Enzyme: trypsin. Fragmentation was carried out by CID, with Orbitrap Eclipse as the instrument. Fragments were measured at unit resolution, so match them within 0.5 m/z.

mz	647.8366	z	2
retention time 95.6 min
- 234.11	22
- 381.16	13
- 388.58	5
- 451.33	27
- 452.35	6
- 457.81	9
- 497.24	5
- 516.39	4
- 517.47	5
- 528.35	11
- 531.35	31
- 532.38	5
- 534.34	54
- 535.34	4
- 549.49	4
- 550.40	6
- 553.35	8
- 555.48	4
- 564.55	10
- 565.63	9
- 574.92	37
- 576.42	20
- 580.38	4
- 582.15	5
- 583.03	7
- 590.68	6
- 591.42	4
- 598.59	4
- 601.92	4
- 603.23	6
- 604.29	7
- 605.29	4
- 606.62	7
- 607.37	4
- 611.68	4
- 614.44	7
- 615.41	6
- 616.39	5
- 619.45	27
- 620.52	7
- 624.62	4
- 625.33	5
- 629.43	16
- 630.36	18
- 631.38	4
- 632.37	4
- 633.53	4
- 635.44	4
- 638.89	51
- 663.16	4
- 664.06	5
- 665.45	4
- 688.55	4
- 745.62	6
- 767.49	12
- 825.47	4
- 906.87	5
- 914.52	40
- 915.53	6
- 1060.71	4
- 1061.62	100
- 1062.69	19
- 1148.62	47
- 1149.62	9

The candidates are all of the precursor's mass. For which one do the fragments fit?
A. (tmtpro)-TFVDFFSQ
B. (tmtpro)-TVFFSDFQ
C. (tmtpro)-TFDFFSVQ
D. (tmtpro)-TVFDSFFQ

Answer: A
b and y ions that find a matching peak: 8 for A, 1 for B, 2 for C and 3 for D.

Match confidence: 98%
Ions assigned: y2 at 234.11, y3 at 381.16, y4 at 528.35, b2 at 553.35, b4 at 767.49, b5 at 914.52, b6 at 1061.62, b7 at 1148.62, y5-H2O at 625.33, precursor-H2O^2 at 638.89, b5 isotope at 915.53, b6 isotope at 1062.69, b7 isotope at 1149.62